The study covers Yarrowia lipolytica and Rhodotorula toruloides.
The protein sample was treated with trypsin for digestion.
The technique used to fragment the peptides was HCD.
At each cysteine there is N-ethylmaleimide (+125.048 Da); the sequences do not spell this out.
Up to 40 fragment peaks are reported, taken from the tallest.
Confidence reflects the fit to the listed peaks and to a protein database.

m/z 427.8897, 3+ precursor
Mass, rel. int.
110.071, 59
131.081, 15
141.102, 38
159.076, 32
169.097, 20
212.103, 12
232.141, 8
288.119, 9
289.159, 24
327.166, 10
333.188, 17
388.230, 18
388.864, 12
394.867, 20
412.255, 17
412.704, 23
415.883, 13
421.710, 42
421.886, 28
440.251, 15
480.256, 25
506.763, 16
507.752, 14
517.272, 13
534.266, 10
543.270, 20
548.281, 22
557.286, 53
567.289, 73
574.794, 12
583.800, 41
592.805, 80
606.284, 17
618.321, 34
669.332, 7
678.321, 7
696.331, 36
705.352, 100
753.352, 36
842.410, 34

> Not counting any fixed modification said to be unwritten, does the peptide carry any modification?
No, none.

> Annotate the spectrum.
y3 +NRV at 388.230 | y4 +E at 517.272 | y5 +T at 618.321 | y6 +S at 705.352 | y7 +H at 842.410 | y7²⁺ at 421.710 | y9²⁺ +GL at 506.763 | y10²⁺ +T at 557.286 | y11²⁺ +A at 592.805 | b2 +PA at 169.097 | b4 +TG at 327.166 | b5 +L at 440.251 | b6²⁺ +H at 289.159 | y7-H2O²⁺ at 412.704 | y10-H2O²⁺ at 548.281 | y11-H2O²⁺ at 583.800 | a2 at 141.102 | a5 at 412.255 | p-H2O³⁺ at 421.886 | int. TG-CO at 131.081 | int. TG at 159.076 | imm. H at 110.071

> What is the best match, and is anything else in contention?
PATGLHSTENRV
Match probability: 99%